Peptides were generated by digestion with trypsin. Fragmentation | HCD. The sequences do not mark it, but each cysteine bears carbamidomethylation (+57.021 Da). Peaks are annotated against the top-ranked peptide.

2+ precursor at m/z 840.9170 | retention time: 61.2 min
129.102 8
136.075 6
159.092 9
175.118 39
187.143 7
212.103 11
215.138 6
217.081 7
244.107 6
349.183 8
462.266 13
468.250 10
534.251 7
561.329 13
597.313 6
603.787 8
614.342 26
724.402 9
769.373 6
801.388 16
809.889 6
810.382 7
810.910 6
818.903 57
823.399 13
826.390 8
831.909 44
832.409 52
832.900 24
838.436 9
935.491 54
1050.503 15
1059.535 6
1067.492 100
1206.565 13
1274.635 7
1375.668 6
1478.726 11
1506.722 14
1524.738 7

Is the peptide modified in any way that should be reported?
No reportable modification.

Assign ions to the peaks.
159.092	imm. W
175.118	y1
187.143	a2
215.138	b2
244.107	int(GW)
534.251	y10++
597.313	b5-NH3
603.787	y11-NH3++
614.342	b5
769.373	y6
826.390	y7
831.909	precursor-H2O++
832.409	precursor-NH3++
838.436	b8-NH3
1059.535	b10
1067.492	y10
1206.565	y11-NH3
1274.635	b12
1375.668	b13
1478.726	a14
1506.722	b14

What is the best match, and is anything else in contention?
LTGWRPGSGFTNTMR
How sure: firm

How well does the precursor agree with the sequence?
By calculation the m/z is 840.9174, which means an error of -0.5 ppm.

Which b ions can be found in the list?
b2, b5, b10, b12, b13 and b14.